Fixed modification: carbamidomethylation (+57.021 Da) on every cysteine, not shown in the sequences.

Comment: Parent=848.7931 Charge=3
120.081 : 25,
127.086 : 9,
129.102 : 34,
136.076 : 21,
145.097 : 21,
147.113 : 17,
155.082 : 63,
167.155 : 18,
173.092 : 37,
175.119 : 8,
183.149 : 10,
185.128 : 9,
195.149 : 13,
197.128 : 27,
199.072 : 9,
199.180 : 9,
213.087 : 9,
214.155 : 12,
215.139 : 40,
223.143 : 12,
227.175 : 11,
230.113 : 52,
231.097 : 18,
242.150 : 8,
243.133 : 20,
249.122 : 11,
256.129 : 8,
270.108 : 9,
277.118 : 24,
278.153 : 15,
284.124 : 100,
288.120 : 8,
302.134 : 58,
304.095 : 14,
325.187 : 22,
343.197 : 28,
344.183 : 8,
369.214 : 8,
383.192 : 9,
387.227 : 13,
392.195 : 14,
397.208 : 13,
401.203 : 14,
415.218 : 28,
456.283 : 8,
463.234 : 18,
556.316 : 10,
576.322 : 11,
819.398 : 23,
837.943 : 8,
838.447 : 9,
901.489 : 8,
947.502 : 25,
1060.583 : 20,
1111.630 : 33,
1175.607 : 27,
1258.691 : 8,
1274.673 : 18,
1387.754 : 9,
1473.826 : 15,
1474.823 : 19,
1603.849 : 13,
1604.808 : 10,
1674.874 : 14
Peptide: ATEILTQIASELVDIKNELANMK
How sure: almost certain, 99%
Modified residues: none; Formula: C110H190N28O38S; Matched intensity: 74%; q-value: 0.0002; Source protein: Conserved domain protein (TDE_1460, Q73MP8); Protein's organism: Treponema denticola; Order taken from the database: A1-T2, L5-I8, S10-E11, N17-E18
Labelled peaks: 147.113 (y1) | 278.153 (y2) | 392.195 (y3) | 463.234 (y4) | 576.322 (y5) | 819.398 (y7) | 947.502 (y8) | 1060.583 (y9) | 1175.607 (y10) | 1274.673 (y11) | 1387.754 (y12) | 1603.849 (y14) | 1674.874 (y15) | 837.943 (y15 2+) | 173.092 (b2) | 302.134 (b3) | 415.218 (b4) | 129.102 (y1-H2O) | 344.183 (y6-H2O 2+) | 401.203 (y7-H2O 2+) | 155.082 (b2-H2O) | 284.124 (b3-H2O) | 397.208 (b4-H2O) | 145.097 (a2) | 185.128 (int(IA)) | 197.128 (int(LT-H2O)) | 199.180 (int(IL-CO)) | 213.087 (int(TE-H2O)) | 214.155 (int(QI-CO)) | 215.139 (int(LT)) | 227.175 (int(IL)) | 230.113 (int(TQ)) | 231.097 (int(TE)) | 242.150 (int(QI)) | 243.133 (int(EI)) | 270.108 (int(ASE-H2O)) | 288.120 (int(ASE)) | 325.187 (int(LTQ-H2O)) | 343.197 (int(LTQ)) | 456.283 (int(ILTQ)) | 838.447 (y15 2+ M+1)

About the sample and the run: The biological material was derived from Treponema denticola ATCC 35405. The sample: strain: ATCC 35405. Protease used: trypsin. Instrument = Q Exactive.